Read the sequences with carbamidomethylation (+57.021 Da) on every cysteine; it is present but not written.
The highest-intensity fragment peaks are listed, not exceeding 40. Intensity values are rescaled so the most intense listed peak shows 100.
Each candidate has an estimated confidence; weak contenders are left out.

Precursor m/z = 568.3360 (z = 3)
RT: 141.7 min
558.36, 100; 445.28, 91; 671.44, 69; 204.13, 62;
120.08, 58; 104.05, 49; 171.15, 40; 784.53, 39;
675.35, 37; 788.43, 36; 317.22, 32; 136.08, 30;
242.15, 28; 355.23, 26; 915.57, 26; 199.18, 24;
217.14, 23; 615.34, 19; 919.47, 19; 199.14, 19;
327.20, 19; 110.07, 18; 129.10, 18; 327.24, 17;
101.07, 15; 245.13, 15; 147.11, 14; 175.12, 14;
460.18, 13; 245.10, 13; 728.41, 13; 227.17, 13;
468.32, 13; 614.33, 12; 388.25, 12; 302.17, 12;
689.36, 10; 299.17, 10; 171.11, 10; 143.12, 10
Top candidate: VVQYGAGIMLILGAIGK
Estimated confidence: 0.99
Formula: C79H135N19O20S
Error: +0.6 ppm
Matched intensity: 81%
Cleavages seen: 12 of 16
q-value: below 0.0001
Taxon: Mus musculus
Fragment matches: {"101.07": "imm Q", "104.05": "imm M", "129.10": "y1-H2O", "136.08": "imm Y", "143.12": "GI-CO internal", "147.11": "y1", "171.11": "GI internal", "171.15": "a2", "199.14": "b2", "199.18": "LI-CO internal", "204.13": "y2", "217.14": "IM-CO internal", "227.17": "LI internal", "242.15": "AGI internal", "245.13": "IM internal", "299.17": "GAGI internal", "317.22": "y3", "327.20": "b3", "355.23": "ILGA internal", "388.25": "y4", "445.28": "y5", "558.36": "y6", "671.44": "y7", "675.35": "b7", "784.53": "y8", "788.43": "b8", "915.57": "y9", "919.47": "b9"}

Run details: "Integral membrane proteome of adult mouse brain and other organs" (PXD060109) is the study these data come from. Sample source (organism): Mus musculus. Experimental condition: genotype: wild type; material: kidney; extract: integral membrane fraction (carbonate-extracted); time: adult. Proteins were proteolysed with trypsin.